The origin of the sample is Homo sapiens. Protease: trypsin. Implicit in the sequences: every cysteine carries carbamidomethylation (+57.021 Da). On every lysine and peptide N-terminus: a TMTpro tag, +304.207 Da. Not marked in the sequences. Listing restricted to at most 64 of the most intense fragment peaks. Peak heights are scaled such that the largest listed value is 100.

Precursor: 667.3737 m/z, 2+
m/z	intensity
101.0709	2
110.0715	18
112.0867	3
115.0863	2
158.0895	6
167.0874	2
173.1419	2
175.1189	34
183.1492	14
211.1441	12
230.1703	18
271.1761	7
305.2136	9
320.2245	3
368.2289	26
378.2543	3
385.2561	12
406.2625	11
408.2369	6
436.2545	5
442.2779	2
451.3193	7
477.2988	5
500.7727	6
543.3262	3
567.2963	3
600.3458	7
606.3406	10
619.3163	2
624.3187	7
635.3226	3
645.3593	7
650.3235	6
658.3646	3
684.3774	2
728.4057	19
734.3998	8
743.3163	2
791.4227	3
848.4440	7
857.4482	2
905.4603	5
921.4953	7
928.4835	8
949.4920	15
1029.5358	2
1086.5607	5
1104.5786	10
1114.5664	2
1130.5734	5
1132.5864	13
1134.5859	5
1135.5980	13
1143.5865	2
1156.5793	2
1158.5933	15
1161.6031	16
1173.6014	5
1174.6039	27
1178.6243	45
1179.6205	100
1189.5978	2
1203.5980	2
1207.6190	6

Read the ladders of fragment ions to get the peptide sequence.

The uncharged mass of the precursor at m/z 667.3737 (2+) is 1332.733 Da.

From a start of water plus a proton (19.018), the y ions read from the C-terminal end:
y1 175.1189: +156.1011 = R
y3 385.2561: +210.1372 = a gap consistent with L/I + P
y5 543.3262: +158.0701 = a gap consistent with A + S, or G + T
y6 600.3458: +57.0196 = G
y7 728.4057: +128.0599 = Q
y8 857.4482: +129.0425 = E
y9 928.4835: +71.0353 = A
Step from the last y ion to MH+: 405.26 = T with the terminal +304.21

b series (read from the N-terminus; start 1.007, a proton):
b1 406.2625: +405.2552 = T with the terminal +304.21
b2 477.2988: +71.0363 = A
b3 606.3406: +129.0418 = E
b4 734.3998: +128.0592 = Q
b5 791.4227: +57.0229 = G
b6 848.4440: +57.0213 = G
b7 949.4920: +101.0480 = T
(MH+ - H2O) less the final b ion: 366.24 = a gap, not read here

Partial sequence: TAEQGGT[210.1372]R.

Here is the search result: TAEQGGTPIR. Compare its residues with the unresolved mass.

210.1372 Da is PI, whose residues add up to 210.137.
The peptide's calculated mass is 1332.732 Da.

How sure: 99%
Interpreted peaks: 101.07 immonium Q | 112.09 immonium R-NH3 | 175.12 y_1 | 271.18 y_2-NH3 | 305.21 tag ion | 368.23 y_3-NH3 | 385.26 y_3 | 406.26 b_1 | 477.30 b_2 | 543.33 y_5 | 600.35 y_6 | 606.34 b_3 | 658.36 precursor-H2O^2 | 728.41 y_7 | 734.40 b_4 | 791.42 b_5 | 848.44 b_6 | 857.45 y_8 | 921.50 a_7 | 928.48 y_9 | 949.49 b_7